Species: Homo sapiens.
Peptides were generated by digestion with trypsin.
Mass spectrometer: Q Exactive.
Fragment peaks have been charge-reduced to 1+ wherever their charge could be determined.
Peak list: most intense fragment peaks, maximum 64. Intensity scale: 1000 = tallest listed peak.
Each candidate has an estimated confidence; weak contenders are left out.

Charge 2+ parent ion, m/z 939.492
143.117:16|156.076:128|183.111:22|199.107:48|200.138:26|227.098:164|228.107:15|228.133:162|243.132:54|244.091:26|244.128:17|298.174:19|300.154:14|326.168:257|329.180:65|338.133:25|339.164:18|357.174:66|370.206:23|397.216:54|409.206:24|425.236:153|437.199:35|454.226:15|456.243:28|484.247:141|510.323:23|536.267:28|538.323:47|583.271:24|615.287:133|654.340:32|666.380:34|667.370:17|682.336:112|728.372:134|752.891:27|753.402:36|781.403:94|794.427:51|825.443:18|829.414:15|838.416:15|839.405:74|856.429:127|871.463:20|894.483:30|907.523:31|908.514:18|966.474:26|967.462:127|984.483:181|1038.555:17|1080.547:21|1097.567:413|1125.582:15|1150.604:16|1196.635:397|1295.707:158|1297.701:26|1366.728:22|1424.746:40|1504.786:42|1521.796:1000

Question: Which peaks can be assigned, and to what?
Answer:
- y(1), 156.076
- a(3), 200.138
- b(3), 228.133
- int. LE, 243.132
- int. GLE, 300.154
- int. PEV, 326.168
- a(4), 329.180
- b(4)-H2O, 339.164
- b(4), 357.174
- int. LQQ, 370.206
- y(4), 397.216
- int. PEVV, 425.236
- b(5), 454.226
- y(5), 484.247
- int. PEVVL, 538.323
- b(6), 583.271
- y(6), 615.287
- a(7), 654.340
- int. PEVVLQ, 666.380
- b(7), 682.336
- y(7), 728.372
- y(14)-NH3^2, 752.891
- b(8), 781.403
- y(8)-H2O, 838.416
- y(8)-NH3, 839.405
- y(8), 856.429
- b(9), 894.483
- y(9)-H2O, 966.474
- y(9)-NH3, 967.462
- y(9), 984.483
- y(10)-NH3, 1080.547
- y(10), 1097.567
- b(11), 1150.604
- y(11), 1196.635
- y(12), 1295.707
- y(13), 1424.746
- y(14), 1521.796

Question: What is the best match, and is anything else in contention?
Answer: GGLEPEVVLQQLMSGLAH
Probability: 99%

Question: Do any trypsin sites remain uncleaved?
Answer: No site was missed.